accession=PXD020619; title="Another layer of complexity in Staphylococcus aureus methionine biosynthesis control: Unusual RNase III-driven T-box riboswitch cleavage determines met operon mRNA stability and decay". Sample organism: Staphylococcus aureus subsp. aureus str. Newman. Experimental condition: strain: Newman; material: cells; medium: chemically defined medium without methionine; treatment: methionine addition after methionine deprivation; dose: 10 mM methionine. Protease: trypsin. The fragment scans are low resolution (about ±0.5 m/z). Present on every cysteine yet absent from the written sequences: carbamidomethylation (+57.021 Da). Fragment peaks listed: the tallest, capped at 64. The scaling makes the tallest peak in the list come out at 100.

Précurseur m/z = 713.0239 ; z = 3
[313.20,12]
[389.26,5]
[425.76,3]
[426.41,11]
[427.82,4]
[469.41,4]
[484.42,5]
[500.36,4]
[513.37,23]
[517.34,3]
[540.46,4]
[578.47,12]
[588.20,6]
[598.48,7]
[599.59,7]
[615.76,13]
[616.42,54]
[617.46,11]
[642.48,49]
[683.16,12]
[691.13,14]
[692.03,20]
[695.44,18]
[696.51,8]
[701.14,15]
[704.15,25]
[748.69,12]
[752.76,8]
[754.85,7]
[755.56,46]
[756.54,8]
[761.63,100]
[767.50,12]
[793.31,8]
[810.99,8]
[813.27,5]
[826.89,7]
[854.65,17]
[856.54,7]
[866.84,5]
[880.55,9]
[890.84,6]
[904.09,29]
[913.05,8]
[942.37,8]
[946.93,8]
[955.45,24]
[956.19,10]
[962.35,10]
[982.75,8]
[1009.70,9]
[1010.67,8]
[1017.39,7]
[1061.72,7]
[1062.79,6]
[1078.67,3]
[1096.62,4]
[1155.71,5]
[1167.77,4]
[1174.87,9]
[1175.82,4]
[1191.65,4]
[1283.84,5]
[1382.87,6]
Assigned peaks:
313.20,y3
426.41,y4
513.37,y5
642.48,y6
755.56,y7
854.65,y8
982.75,y10
1167.77,y12
761.63,y15(2+)
810.99,y16(2+)
955.45,y18(2+)
517.34,b4
616.42,b5
1155.71,b10
578.47,b10(2+)
1382.87,b13
692.03,b13(2+)
748.69,b14(2+)
856.54,b16(2+)
913.05,b17(2+)
704.15,y14-18(2+)
752.76,y15-18(2+)
500.36,b4-17
695.44,b6-18
683.16,b13-18(2+)
904.09,b17-18(2+)
617.46,b5 iso1
696.51,b6-18 iso1
756.54,y7 iso1
Possible peptides:
#1 VQCEVPQENAGAVIESLGAR(+10) (confident, 99%)
Calculated monoisotopic mass: 2136.0509 Da; Share of listed intensity explained: 69%; Bonds covered: 11 of 19; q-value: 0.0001; Protein: Large ribosomal subunit assembly factor BipA (bipA, A0A0H3KC48); Residues: 406-425; Organism: Staphylococcus aureus; Observed mass: 2136.050 Da